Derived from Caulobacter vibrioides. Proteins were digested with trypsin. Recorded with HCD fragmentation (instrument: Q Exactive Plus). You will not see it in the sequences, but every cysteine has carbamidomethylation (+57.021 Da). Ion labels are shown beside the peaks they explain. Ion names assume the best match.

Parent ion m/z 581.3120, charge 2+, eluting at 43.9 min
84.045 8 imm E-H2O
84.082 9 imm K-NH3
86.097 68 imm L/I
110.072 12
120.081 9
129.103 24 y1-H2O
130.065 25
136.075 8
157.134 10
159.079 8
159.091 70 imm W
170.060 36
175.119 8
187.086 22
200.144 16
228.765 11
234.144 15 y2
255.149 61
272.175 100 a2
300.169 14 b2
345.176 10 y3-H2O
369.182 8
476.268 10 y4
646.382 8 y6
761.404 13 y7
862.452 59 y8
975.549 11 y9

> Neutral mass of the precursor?
Evaluating 2 × (m/z − 1.00728) gives 1160.609 Da.

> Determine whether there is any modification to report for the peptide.
Yes. Modification list: deamidation on N4.

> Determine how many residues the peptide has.
The peptide has 10 residues.

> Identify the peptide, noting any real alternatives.
1) WLTN(+0.98)GLIESK (firm)

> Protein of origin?
Alkaline phosphatase (CCNA_01636, A0A0H3C7W8), residues 354 to 363.